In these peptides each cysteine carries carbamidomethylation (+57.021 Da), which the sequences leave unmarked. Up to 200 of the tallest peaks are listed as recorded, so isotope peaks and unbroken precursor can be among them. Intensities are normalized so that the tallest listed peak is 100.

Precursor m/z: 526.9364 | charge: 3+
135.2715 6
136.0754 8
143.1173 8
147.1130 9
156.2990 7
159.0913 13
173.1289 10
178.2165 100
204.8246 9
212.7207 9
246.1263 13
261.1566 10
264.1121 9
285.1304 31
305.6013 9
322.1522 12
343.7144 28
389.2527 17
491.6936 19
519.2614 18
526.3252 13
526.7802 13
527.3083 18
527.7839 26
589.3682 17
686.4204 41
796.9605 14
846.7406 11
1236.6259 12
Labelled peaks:
- y(1) +K(gg), 261.1566
- y(2) +K, 389.2527
- y(4) +SI, 589.3682
- y(5) +P, 686.4204
- y(5)++, 343.7144
- a(2), 322.1522
- imm(Y), 136.0754
- imm(W), 159.0913
Sequences that fit:
1. WYEWLDPSIKK(gg), 0.50
2. WYEWLDPSIK(gg)K, 0.40
Species: Homo sapiens

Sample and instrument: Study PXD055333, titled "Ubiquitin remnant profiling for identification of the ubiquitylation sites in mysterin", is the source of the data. The origin of the sample is Homo sapiens. Sample details: strain: HEK293T; material: cells; genotype: mysterin RING finger mutant (H4014N) overexpression; extract: K-ε-GG ubiquitin remnant peptide enrichment. The peptides result from digestion with trypsin. Data were collected with HCD fragmentation on Orbitrap Fusion Lumos.